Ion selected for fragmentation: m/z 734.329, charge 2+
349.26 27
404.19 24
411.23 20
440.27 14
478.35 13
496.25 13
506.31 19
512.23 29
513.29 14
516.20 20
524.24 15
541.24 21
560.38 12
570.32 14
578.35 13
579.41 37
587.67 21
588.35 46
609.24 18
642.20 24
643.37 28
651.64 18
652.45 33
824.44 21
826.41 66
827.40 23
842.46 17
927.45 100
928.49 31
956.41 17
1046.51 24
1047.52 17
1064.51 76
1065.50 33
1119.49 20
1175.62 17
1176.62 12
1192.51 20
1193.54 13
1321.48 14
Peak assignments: 349.26 is y3 +SDK, 512.23 is y4 +Y, 826.41 is y7 +SIN, 927.45 is y8 +T, 1064.51 is y9 +H, 1192.51 is y10 +Q, 404.19 is b3 +M[+15.9949]QQ, 541.24 is b4 +H, 642.20 is b5 +T, 842.46 is b7 +SI, 956.41 is b8 +N, 1119.49 is b9 +Y, 560.38 is b9^2, 1321.48 is b11 +SD, 609.24 is y5-17, 1046.51 is y9-18, 1175.62 is y10-17, 524.24 is b4-17, 824.44 is b7-18, 827.40 is y7 13C, 928.49 is y8 13C, 1065.50 is y9 13C, 1176.62 is y10-17 13C, 1193.54 is y10 13C
Candidate: M[+15.9949]QQHTSINYSDK [0.99]
Mods: oxidation on M1
Molecular formula: C60H94N18O23S
Calculated monoisotopic mass: 1466.6460 Da
Bond coverage: 8 of 11
Protein: Guanylate cyclase (B9G79_01920, A0A1Z3N4L6)
Location: 1-12
Measured neutral mass: 1466.643 Da
Residues the ladder does not order: M1-Q2, S6-I7, S10-D11

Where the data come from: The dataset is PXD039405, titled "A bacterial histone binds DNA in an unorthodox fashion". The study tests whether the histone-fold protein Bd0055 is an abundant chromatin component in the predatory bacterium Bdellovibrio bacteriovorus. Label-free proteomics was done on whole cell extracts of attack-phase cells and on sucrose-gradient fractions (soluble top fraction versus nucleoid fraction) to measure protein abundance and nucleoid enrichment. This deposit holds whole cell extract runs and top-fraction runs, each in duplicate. Conditions of this sample: organism: Bdellovibrio bacteriovorus; material: cells; extract: sucrose gradient top fraction (soluble cytosolic proteins); method: LTQ Orbitrap Velos, CID, 120 min stepped gradient. For digestion, trypsin was used. Fragmented using CID. Fragment m/z values are accurate only to about 0.5.